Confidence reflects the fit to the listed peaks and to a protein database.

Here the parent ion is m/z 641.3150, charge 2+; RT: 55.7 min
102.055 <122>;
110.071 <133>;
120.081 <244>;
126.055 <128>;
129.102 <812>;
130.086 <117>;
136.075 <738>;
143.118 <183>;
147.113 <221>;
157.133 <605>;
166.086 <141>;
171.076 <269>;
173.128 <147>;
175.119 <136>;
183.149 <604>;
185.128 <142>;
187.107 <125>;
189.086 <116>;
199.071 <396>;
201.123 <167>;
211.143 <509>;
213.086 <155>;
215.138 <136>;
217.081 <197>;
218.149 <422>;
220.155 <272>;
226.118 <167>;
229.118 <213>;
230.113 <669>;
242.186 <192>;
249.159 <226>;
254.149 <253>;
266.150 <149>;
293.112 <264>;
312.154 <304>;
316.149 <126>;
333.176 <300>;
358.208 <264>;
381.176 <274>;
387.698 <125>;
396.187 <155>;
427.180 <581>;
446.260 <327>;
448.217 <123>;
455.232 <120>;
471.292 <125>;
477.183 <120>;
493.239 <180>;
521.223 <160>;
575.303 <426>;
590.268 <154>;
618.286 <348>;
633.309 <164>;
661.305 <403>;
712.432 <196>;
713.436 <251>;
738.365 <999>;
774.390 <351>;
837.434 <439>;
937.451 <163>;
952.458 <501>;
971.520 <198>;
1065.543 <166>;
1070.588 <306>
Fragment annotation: 738.365 (y6) | 129.102 (y1-H2O) | 136.075 (Imm-Y) | 427.180 (b4-H2O) | 952.458 (y8) | 837.434 (y7) | 575.303 (y5) | 218.149 (y2) | 199.071 (b2-H2O) | 446.260 (y4) | 312.154 (b3-H2O) | 333.176 (y3) | 147.113 (y1) | 217.081 (b2) | 201.123 (y2-NH3) | 1065.543 (y9) | 521.223 (int(YELD)) | 316.149 (y3-NH3) | 102.055 (a1) | 130.086 (y1-NH3) | 189.086 (a2)
Proposed peptide: ESLDVYELDAK
Match confidence: very strong
Molecular formula: C56H88N12O22; Monoisotopic mass: 1280.6136 Da; Mass error: +1.4 ppm; Explained intensity: 43%; Backbone bonds with an ion: 9 of 10; Taxon: Homo sapiens; Measured neutral mass: 1280.615 Da; Order not shown by the fragments: E1-S2

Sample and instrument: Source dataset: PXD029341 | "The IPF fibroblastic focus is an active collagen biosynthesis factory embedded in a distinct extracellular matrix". Species of origin: Homo sapiens. Conditions of this sample: material: lung tissue, laser capture microdissected; clinical group: idiopathic pulmonary fibrosis. Protease used: trypsin. The instrument was Q Exactive HF, and the fragmentation method was HCD.